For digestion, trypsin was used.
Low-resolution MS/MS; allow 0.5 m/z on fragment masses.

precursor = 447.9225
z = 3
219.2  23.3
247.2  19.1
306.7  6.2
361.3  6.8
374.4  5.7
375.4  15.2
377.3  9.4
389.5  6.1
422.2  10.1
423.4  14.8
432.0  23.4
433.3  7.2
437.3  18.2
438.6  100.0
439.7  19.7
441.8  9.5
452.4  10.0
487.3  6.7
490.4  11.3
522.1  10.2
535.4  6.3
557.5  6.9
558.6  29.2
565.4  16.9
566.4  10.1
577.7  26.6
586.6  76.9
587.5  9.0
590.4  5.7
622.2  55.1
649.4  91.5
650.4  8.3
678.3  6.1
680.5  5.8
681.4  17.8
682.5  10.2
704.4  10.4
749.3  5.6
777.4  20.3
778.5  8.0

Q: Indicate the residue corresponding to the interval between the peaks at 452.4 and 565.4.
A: The step is 113.0; leucine or isoleucine (L/I) has residue mass 113.1 and matches it.

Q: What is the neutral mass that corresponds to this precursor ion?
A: 1340.746 Da; that is (m/z − 1.00728) times 3.

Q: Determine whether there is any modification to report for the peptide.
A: No reportable modification.

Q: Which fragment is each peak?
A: 452.4: y4, 565.4: y5 +I, 678.3: y6 +L, 522.1: y9^2 +HLN, 586.6: y10^2 +E, 622.2: y11^2 +A, 437.3: b4, 219.2: b4^2, 777.4: b7 +LNL, 389.5: b7^2, 778.5: b7+i

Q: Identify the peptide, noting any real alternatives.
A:
1) VAEHLNLISFAK | 99%

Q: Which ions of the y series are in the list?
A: y4, y5, y6, y9, y10 and y11.

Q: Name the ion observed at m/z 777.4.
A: m/z: 777.4 | Ion: b7 | Description: the first 7 residues (VAEHLNL), charge 1+